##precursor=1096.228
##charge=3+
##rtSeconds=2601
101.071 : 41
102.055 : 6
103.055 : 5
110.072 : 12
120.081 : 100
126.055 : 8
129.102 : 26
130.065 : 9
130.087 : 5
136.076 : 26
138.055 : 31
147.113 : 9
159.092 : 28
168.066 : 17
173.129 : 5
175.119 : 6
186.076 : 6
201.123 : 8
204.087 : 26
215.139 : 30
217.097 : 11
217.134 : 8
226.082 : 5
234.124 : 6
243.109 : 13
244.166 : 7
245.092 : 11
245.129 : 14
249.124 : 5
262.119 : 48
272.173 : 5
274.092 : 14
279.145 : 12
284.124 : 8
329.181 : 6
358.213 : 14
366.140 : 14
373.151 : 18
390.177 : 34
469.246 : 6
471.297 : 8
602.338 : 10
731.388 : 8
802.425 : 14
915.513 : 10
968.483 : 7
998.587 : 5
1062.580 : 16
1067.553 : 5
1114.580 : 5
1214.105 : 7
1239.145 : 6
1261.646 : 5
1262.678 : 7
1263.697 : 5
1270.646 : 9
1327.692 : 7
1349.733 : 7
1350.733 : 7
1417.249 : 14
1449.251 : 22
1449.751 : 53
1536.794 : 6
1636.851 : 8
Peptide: FNQPFIIMIFDHFTWSSLFLARVM[Oxidation]NPV
Confidence: very high
Competing matches: none found
Theoretical neutral mass: 3285.6508 Da
Matched intensity: 66%
Species: Homo sapiens
Ion assignments: 215.14 is y2 +PV, 329.18 is y3 +N, 731.39 is y6 +RVM[Oxidation], 802.43 is y7 +A, 915.51 is y8 +L, 1062.58 is y9 +F, 1349.73 is y12 +SSL, 1636.85 is y14 +TW, 1214.11 is y20^2+, 1270.65 is y21^2+ +I, 1449.25 is y24^2+ +PFI, 262.12 is b2 +FN, 390.18 is b3 +Q, 1261.65 is y21-18^2+, 1417.25 is y24-64^2+, 245.09 is b2-17, 373.15 is b3-17, 234.12 is a2, 173.13 is int(SL-28), 201.12 is int(SL), 217.13 is int(PF-28), 243.11 is int(NQ), 245.13 is int(PF), 249.12 is int(FT), 358.21 is int(PFI), 471.30 is int(PFII), 602.34 is int(PFIIM), 101.07 is imm Q, 110.07 is imm H, 120.08 is imm F, 159.09 is imm W, 1350.73 is y12 M+1, 1449.75 is y24^2+ M+1

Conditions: Biological source: Homo sapiens. Conditions of this sample: material: blood plasma; clinical group: obesity; extract: undepleted plasma digest. The spectra were recorded with HCD fragmentation.